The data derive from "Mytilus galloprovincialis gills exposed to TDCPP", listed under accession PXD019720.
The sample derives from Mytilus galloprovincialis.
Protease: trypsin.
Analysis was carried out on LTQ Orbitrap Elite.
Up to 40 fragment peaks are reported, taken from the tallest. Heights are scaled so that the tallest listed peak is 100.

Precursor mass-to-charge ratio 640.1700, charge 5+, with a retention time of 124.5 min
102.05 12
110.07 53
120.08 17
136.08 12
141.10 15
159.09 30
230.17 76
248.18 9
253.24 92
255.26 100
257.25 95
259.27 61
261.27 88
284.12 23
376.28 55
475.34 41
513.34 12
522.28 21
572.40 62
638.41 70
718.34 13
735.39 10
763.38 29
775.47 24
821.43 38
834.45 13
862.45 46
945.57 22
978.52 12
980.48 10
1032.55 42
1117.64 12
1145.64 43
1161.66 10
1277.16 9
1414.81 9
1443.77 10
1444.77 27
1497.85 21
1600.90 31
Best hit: [TMT6plex]-LK[TMT6plex]AHLMSEEVPADWDSK[TMT6plex]PVK[TMT6plex] (90%)
PTMs: a TMT 6/10/11-plex tag on the N-terminus, a TMT 6/10/11-plex tag on K2, a TMT 6/10/11-plex tag on K17 and a TMT 6/10/11-plex tag on K20
Calculated mass: 3195.8137 Da
Precursor mass error: -0.0 ppm
Ion assignments: cleaved tag = 230.17, y3 = 572.40, y1 = 376.28, immonium H = 110.07, y2 = 475.34, y10 = 1600.90, immonium W = 159.09, internal PAD = 284.12, b9 = 1497.85, immonium E = 102.05, y8-H2O = 1414.81